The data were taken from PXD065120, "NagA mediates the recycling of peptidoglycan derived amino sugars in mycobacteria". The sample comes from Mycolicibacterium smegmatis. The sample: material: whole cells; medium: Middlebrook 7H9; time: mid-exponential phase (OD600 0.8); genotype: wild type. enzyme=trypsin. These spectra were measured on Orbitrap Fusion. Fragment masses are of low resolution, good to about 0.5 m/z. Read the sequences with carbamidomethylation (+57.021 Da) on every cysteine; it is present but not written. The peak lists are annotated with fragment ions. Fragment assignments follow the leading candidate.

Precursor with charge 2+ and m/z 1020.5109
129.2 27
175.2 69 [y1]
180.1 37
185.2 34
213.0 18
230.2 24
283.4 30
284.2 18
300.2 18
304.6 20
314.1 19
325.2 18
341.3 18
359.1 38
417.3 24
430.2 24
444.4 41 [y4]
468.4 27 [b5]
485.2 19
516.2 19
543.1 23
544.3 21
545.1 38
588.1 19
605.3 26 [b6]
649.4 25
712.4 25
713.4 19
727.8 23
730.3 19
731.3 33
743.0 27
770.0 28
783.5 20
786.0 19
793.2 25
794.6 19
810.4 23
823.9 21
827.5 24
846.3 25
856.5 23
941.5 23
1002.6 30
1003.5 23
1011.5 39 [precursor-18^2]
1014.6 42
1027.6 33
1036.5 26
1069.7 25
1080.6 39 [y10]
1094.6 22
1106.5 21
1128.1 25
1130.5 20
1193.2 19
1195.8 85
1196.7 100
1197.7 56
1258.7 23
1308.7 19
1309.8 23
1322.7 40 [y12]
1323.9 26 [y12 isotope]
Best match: ANPNAHIEIGTEAYDVVAR
Estimated confidence: very high
Other candidates: n/a
Modifications: none
Chemical formula: C88H138N26O30
Calculated mass: 2039.0072 Da
Mass error: +0.0 ppm
Intensity explained: 17%
Backbone bonds with an ion: 6 of 18
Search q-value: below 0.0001
From protein: Hemerythrin HHE cation binding domain protein (MSMEI_2929, I7FKZ9)
Position in protein: 93-111
Species: Mycolicibacterium smegmatis
Order not fixed by the main ion series: A1-A5, E8-I9, G10-D15, V16-A18